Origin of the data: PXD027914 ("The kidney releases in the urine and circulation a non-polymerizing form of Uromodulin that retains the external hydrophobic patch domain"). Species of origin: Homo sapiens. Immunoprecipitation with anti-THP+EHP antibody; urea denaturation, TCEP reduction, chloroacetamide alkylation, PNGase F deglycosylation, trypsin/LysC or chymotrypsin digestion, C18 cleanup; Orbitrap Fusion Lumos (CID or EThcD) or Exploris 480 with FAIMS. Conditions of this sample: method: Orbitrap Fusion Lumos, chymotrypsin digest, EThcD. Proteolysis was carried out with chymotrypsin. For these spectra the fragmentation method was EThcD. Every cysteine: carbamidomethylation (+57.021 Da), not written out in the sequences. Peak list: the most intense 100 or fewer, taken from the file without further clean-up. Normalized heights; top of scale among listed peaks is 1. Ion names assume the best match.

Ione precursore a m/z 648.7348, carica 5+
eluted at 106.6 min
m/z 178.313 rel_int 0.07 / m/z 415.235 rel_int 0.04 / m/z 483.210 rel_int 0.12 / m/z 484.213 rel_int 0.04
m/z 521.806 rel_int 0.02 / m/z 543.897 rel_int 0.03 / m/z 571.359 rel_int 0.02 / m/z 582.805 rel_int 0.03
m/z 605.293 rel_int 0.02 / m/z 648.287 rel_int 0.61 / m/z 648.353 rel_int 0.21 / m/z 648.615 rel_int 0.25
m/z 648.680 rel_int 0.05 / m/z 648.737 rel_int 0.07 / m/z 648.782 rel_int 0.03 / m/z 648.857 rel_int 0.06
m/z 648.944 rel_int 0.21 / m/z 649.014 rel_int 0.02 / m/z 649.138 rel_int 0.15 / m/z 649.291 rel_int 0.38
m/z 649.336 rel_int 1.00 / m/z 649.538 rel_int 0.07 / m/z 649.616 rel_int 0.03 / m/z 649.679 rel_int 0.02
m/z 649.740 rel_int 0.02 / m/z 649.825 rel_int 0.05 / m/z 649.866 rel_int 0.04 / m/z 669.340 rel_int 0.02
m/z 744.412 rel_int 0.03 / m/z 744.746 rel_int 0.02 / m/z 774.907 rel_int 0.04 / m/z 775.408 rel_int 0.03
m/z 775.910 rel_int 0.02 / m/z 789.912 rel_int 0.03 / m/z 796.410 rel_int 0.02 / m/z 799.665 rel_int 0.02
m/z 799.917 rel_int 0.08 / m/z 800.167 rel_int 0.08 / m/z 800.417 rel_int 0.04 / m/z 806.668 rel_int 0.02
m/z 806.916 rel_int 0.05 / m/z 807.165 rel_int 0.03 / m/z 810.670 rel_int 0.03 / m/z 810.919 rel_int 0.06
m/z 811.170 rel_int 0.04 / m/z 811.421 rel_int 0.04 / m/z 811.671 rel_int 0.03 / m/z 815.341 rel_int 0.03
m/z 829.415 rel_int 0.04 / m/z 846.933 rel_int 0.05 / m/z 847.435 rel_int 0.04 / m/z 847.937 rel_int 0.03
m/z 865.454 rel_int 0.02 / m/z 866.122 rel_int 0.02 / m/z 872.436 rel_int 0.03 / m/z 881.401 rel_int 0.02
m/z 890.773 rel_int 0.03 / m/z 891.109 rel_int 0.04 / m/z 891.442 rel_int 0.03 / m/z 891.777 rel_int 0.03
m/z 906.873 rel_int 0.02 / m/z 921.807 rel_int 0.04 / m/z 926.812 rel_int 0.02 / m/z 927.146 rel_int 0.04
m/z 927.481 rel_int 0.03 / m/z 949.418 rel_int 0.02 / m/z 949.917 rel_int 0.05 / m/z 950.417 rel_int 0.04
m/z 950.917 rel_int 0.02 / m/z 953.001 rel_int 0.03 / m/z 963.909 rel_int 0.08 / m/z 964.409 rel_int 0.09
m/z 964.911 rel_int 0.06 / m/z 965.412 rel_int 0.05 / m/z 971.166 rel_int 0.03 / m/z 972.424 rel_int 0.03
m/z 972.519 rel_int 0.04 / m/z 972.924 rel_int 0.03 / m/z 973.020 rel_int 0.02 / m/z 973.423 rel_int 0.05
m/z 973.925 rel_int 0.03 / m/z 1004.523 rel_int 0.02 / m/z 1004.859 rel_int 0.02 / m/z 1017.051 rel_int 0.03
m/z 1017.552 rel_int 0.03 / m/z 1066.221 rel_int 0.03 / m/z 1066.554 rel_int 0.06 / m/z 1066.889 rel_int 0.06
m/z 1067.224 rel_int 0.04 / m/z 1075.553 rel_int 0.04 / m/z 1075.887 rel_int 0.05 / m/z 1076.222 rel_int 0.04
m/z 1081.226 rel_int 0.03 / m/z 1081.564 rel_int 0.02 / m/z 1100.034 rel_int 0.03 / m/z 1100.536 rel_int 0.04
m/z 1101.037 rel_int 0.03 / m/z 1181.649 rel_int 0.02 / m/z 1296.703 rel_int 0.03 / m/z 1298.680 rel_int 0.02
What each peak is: 926.81 [y25+++], 571.36 [z5], 521.81 [z10++], 774.91 [z14++], 744.41 [z20+++], 881.40 [c8], 605.29 [c11++], 669.34 [c12++], 789.91 [c14++], 846.93 [c15++], 1100.03 [c19++], 890.77 [c24+++], 971.17 [c26+++], 829.42 [b15-H2O++], 648.74 [prec^5], 810.67 [prec++++], 744.75 [z20+++ isotope], 775.41 [z14++ isotope], 775.91 [z14++ 2nd isotope], 810.92 [prec++++ isotope], 811.17 [prec++++ 2nd isotope], 811.42 [prec++++ 3rd isotope], 847.44 [c15++ isotope], 847.94 [c15++ 2nd isotope], 891.11 [c24+++ isotope], 891.44 [c24+++ 2nd isotope], 891.78 [c24+++ 3rd isotope], 927.15 [y25+++ isotope], 927.48 [y25+++ 2nd isotope], 1100.54 [c19++ isotope], 1101.04 [c19++ 2nd isotope]
What it could be:
1. TVNFGDTEEAKKQINDYVEKGTQGKIVDL (99%)
Modified residues: none
Calculated monoisotopic mass: 3238.6358 Da
Share of listed intensity explained: 16%
Bond coverage: 10 of 28
Species: Homo sapiens
Order not fixed by the main ion series: T1-F4, G5-E8, A10-K11, Q13-I14, D16-E19, K20-G24, K25-I26, V27-L29